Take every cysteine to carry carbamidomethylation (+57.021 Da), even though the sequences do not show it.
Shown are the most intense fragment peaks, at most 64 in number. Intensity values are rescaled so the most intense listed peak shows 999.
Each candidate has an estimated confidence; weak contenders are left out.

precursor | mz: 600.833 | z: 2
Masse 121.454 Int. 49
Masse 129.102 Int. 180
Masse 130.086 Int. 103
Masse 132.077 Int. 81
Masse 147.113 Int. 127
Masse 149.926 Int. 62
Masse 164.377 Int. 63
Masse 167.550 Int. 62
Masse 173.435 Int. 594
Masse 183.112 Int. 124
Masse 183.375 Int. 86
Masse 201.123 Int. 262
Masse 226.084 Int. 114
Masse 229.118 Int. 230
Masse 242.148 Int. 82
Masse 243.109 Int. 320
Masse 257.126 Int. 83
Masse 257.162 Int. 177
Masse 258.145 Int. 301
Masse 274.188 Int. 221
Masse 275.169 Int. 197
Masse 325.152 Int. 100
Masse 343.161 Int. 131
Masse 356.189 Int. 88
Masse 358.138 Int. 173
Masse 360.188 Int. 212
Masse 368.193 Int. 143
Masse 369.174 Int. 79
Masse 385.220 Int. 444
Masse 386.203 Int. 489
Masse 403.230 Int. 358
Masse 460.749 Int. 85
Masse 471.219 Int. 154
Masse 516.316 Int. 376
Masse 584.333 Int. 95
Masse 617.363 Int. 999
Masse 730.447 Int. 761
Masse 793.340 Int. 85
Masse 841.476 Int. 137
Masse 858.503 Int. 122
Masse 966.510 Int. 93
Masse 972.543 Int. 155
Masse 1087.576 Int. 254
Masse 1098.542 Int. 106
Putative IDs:
- LDNQLTIQQK 99%
Modified residues: none
Chemical formula: C51H89N15O18
Explained intensity: 73%
Cleavages seen: 9 of 9
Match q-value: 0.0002
Protein match: Progesterone immunomodulatory binding factor 1 (Pibf1, E9Q6K3)
Protein positions: 106-115
Neutral mass: 1199.651 Da
Residues the ladder does not order: none
Peak identities:
y1-H2O: 129.102
y1-NH3: 130.086
y1: 147.113
a2: 201.123
b2: 229.118
int. QL: 242.148
int. NQ: 243.109
int. QQ: 257.126
y2-H2O: 257.162
y2-NH3: 258.145
y2: 275.169
b3-H2O: 325.152
b3: 343.161
int. DNQ: 358.138
y3-H2O: 385.220
y3-NH3: 386.203
y3: 403.230
b4: 471.219
y4: 516.316
y5: 617.363
y6: 730.447
y7-NH3: 841.476
y7: 858.503
y8: 972.543
y9: 1087.576

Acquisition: Organism of origin: Mus musculus. Sample details: material: testis lysate; treatment: SLX/SLXL1 antibody immunoprecipitation. Digestion: trypsin. The data were collected using HCD fragmentation.